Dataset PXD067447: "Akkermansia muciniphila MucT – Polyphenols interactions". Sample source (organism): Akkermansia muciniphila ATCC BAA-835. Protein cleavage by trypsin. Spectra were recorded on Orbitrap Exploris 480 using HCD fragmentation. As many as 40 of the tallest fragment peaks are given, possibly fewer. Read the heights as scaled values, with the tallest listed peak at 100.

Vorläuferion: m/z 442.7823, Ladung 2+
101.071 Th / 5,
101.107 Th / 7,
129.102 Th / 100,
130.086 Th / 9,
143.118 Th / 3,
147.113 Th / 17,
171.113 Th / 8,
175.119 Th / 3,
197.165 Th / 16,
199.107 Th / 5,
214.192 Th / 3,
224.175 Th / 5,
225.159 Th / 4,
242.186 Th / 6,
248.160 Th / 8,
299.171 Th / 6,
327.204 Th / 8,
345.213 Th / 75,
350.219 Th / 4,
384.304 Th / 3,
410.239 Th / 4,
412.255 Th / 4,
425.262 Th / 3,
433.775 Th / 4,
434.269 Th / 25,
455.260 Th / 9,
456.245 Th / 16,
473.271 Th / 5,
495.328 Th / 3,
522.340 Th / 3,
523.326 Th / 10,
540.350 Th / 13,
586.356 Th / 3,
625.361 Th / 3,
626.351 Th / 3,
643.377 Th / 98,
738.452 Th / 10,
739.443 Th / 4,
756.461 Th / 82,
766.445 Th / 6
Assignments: 101.071 [Imm-Q] | 101.107 [a1] | 129.102 [y1-H2O] | 130.086 [y1-NH3] | 143.118 [int. LG-CO] | 147.113 [y1] | 171.113 [int. LG] | 199.107 [int. PT] | 214.192 [a2] | 224.175 [b2-H2O] | 225.159 [b2-NH3] | 242.186 [b2] | 248.160 [y2] | 299.171 [int. GIQ] | 327.204 [y3-H2O] | 345.213 [y3] | 412.255 [int. LGIQ] | 433.775 [parent-H2O++] | 434.269 [parent-NH3++] | 455.260 [y4-H2O] | 456.245 [y4-NH3] | 473.271 [y4] | 522.340 [b5-H2O] | 523.326 [b5-NH3] | 540.350 [b5] | 586.356 [y5] | 625.361 [y6-H2O] | 626.351 [y6-NH3] | 643.377 [y6] | 738.452 [b7] | 756.461 [y7]
Likeliest peptide: KLGIQPTK
Reliability: secure
Mods: none; Mass error: +1.1 ppm; Matched intensity: 92%; Bond coverage: 7 of 7; Organism: Akkermansia muciniphila; Observed mass: 883.550 Da; Order taken from the database: none